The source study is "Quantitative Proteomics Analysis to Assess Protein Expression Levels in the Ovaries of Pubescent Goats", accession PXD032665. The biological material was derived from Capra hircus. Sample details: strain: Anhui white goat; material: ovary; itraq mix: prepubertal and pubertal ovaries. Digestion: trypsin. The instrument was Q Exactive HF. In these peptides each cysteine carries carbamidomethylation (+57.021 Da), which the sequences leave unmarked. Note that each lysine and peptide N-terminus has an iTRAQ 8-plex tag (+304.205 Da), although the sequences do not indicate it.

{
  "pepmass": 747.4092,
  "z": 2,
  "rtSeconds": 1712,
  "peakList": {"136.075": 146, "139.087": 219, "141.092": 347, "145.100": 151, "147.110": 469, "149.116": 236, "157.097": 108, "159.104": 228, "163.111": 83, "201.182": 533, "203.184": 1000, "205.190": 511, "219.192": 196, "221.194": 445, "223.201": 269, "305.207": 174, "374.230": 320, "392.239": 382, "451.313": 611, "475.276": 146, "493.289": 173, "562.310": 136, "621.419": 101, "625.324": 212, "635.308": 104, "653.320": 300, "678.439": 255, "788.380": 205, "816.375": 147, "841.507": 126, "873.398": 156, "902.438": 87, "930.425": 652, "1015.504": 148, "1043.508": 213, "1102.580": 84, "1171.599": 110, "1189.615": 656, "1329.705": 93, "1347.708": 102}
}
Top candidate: STCYGGIK
ID confidence: firm, 99%
Error: -8.7 ppm
Matched intensity: 36%
Bond coverage: 7 of 7
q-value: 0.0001
Observed mass: 1492.804 Da
Order not shown by the fragments: none
Peak assignments: imm(Y) = 136.08, b(1) = 392.24, y(1) = 451.31, b(2)-H2O = 475.28, b(2) = 493.29, y(3) = 621.42, a(3) = 625.32, b(3)-H2O = 635.31, b(3) = 653.32, y(4) = 678.44, b(4) = 816.38, y(5) = 841.51, b(5) = 873.40, b(6) = 930.43, b(7) = 1043.51, y(7) = 1102.58